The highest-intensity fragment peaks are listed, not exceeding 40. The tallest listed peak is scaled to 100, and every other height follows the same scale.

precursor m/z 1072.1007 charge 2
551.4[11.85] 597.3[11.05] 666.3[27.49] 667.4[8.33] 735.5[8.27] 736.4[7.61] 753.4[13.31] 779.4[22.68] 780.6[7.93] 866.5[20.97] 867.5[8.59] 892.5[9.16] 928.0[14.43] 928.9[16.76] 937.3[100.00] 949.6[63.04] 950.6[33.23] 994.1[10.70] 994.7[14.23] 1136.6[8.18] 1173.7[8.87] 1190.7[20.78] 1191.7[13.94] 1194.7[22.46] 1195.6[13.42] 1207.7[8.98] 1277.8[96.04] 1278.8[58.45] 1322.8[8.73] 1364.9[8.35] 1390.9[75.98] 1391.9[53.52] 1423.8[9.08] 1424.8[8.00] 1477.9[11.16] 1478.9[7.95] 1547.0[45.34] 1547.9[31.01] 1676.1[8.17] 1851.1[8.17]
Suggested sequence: GVNPTQGVISQLGLIDSVAFK
How sure: 90%
Not ruled out: none
Modified residues: none
Theoretical neutral mass: 2142.1685 Da
Error: +8.6 ppm
Intensity explained: 88%
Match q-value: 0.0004
Precursor neutral mass: 2142.187 Da
Peak assignments: 551.4: y5, 597.3: b6, 666.3: y6, 667.4: y6 isotope, 735.5: b8-H2O, 753.4: b8, 779.4: y7, 780.6: y7 isotope, 866.5: b9, 867.5: b9 isotope, 892.5: y8, 937.3: y18^2, 949.6: y9, 950.6: y9 isotope, 994.1: y19^2, 1173.7: y11-NH3, 1190.7: y11, 1191.7: y11 isotope, 1194.7: b12, 1195.6: b12 isotope, 1277.8: y12, 1278.8: y12 isotope, 1364.9: b14, 1390.9: y13, 1391.9: y13 isotope, 1477.9: b15, 1478.9: b15 isotope, 1547.0: y15, 1547.9: y15 isotope

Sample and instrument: The study covers Mesomycoplasma hyopneumoniae 232 and Mycoplasma feriruminatoris. The sample: strain: 232; material: cells; medium: Hayflick medium without glucose with 0.5% sodium pyruvate; time: 48 h growth. The proteins had been digested by trypsin. Acquired on LTQ Orbitrap Velos with CID. Low-resolution MS/MS; allow 0.5 m/z on fragment masses.